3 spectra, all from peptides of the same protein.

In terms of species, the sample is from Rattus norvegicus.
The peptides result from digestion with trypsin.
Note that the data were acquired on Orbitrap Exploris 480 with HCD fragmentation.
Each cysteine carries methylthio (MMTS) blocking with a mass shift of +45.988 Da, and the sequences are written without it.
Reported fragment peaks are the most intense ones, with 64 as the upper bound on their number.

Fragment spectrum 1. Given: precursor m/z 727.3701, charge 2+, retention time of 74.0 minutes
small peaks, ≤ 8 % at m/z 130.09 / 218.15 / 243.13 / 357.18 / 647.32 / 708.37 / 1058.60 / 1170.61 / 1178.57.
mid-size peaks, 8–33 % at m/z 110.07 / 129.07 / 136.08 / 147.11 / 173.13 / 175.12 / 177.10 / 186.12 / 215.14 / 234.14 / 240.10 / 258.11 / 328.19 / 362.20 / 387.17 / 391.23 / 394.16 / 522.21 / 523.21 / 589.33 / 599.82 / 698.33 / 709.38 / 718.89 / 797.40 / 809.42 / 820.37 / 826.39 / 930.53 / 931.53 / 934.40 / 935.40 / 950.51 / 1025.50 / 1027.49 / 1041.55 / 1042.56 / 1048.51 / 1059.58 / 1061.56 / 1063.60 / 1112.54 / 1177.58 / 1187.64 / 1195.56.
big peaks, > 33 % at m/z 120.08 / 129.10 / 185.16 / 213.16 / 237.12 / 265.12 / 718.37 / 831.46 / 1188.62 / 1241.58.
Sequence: VLESDLVM(+15.99)NVYR - 0.99
Matched peaks: 175.12 [y1]; 698.33 [y5]; 797.40 [y6]; 1025.50 [y8]; 1112.54 [y9]; 1241.58 [y10]; 213.16 [b2]; 1177.58 [y10-CH4SO]; 185.16 [a2]; 718.37 [precursor-H2O++]; 328.19 [DLV internal]; 136.08 [immonium Y]

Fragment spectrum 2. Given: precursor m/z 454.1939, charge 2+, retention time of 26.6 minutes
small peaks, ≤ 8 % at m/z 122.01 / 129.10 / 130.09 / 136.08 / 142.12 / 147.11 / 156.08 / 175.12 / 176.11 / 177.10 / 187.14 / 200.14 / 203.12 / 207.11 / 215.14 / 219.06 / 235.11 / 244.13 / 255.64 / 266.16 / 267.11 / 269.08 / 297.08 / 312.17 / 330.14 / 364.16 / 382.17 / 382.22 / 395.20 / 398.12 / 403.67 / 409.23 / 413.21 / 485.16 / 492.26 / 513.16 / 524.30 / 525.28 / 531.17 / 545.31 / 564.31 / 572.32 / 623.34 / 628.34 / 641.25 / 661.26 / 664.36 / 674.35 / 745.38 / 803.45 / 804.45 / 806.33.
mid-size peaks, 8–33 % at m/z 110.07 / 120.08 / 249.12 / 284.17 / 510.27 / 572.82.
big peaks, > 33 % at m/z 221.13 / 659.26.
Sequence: TFCPEHK - 0.99
Matched peaks: 147.11 [y1]; 284.17 [y2]; 413.21 [y3]; 510.27 [y4]; 255.64 [y4++]; 659.26 [y5]; 330.14 [y5++]; 806.33 [y6]; 403.67 [y6++]; 249.12 [b2]; 398.12 [b3]; 129.10 [y1-H2O]; 130.09 [y1-NH3]; 266.16 [y2-H2O]; 395.20 [y3-H2O]; 492.26 [y4-H2O]; 641.25 [y5-H2O]; 221.13 [a2]; 267.11 [EH internal]; 364.16 [PEH internal]; 513.16 [CPEH internal]; 110.07 [immonium H]; 120.08 [immonium F]

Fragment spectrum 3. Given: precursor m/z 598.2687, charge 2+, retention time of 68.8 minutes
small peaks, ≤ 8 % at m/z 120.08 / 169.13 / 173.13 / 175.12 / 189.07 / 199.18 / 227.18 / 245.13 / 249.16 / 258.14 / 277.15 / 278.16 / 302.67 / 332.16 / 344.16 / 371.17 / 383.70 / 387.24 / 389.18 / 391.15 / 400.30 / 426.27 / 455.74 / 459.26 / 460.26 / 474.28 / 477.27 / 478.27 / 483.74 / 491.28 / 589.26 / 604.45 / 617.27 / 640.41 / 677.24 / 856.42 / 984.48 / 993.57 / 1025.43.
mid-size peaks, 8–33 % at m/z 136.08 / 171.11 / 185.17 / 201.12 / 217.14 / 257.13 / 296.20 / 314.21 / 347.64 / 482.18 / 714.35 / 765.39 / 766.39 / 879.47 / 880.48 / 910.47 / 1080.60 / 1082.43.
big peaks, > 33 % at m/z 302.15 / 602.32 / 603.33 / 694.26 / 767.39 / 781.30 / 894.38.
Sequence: LGMLSPDGTCR - 0.99
Matched peaks: 175.12 [y1]; 482.18 [y4]; 694.26 [y6]; 347.64 [y6++]; 781.30 [y7]; 391.15 [y7++]; 894.38 [y8]; 1025.43 [y9]; 1082.43 [y10]; 171.11 [b2]; 302.15 [b3]; 714.35 [b7]; 677.24 [y6-NH3]; 589.26 [precursor-H2O++]; 173.13 [LS-CO internal]; 189.07 [GM internal]; 201.12 [LS internal]; 217.14 [ML-CO internal]; 245.13 [ML internal]; 332.16 [MLS internal]; 389.18 [GMLS internal]

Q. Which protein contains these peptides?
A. Fatty acid synthase (Fasn, P12785).